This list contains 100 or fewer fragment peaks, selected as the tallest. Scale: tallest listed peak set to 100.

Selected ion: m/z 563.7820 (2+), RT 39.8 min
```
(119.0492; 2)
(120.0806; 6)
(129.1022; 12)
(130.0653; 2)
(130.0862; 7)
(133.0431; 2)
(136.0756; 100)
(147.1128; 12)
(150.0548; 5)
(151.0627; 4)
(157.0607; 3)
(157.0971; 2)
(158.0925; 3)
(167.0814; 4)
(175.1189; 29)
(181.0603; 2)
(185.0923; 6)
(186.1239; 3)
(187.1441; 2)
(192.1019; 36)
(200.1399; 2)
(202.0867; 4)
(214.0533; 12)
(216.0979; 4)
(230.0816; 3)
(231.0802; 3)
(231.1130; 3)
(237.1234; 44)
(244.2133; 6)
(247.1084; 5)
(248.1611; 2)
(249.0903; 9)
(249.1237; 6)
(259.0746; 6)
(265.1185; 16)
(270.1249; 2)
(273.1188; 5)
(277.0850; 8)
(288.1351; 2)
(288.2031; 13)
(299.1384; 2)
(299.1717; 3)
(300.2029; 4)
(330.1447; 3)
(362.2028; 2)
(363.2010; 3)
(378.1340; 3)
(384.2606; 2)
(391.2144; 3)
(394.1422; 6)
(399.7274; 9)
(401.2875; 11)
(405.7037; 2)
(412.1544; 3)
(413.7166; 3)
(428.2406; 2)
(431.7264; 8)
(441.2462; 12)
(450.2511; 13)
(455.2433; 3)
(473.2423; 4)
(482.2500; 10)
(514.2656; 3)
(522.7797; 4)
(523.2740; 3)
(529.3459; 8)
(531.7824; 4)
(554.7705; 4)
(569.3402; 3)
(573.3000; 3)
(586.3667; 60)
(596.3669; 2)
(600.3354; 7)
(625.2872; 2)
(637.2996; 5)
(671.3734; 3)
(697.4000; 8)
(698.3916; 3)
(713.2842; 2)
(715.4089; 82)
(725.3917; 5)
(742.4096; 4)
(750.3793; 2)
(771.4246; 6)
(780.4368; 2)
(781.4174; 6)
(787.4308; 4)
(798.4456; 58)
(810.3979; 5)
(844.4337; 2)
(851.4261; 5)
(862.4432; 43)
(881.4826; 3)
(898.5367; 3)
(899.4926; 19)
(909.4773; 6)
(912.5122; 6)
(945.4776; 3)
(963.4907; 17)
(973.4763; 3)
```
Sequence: YTM[Oxidation]EGQLIR
P(correct): 99%
Molecular formula: C48H79N13O16S; Monoisotopic mass: 1125.5488 Da; Error: +0.5 ppm; Bonds covered: 8 of 8; Order not fixed by the main ion series: none
Peak identities: {"175.1189": "y1", "288.2031": "y2", "401.2875": "y3", "529.3459": "y4", "586.3667": "y5", "715.4089": "y6", "862.4432": "y7", "431.7264": "y7²⁺", "963.4907": "y8", "482.2500": "y8²⁺", "265.1185": "b2", "412.1544": "b3", "158.0925": "y1-NH3", "384.2606": "y3-NH3", "569.3402": "y5-NH3", "697.4000": "y6-H2O", "798.4456": "y7-CH4SO", "844.4337": "y7-H2O", "399.7274": "y7-CH4SO²⁺", "899.4926": "y8-CH4SO", "945.4776": "y8-H2O", "450.2511": "y8-CH4SO²⁺", "473.2423": "y8-H2O²⁺", "247.1084": "b2-H2O", "394.1422": "b3-H2O", "237.1234": "a2", "531.7824": "p-CH4SO²⁺", "231.0802": "int(TM[Oxidation]-H2O)", "249.0903": "int(TM[Oxidation])", "259.0746": "int(M[Oxidation]E-H2O)", "277.0850": "int(M[Oxidation]E)", "299.1717": "int(GQL)", "378.1340": "int(TM[Oxidation]E)", "136.0756": "imm. Y"}
Probable second peptide in the scan: SQGLAAPENIK, charge 2, m/z 564.31; its peaks: y1 147.1128, b2 216.0979, b3 273.1188, y5 600.3354, y6 671.3734, y7 742.4096, y9 912.5122

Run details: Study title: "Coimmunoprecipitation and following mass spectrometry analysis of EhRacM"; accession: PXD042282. Organism of origin: Entamoeba histolytica HM-1:IMSS. Recorded for this sample: strain: HM-1:IMSS; material: trophozoites; genotype: HA-EhRacM overexpression; treatment: DSP crosslinking; medium: BIS medium; extract: anti-HA co-immunoprecipitation eluate. Proteolytic enzyme: trypsin. Spectra were acquired on Orbitrap Fusion Lumos.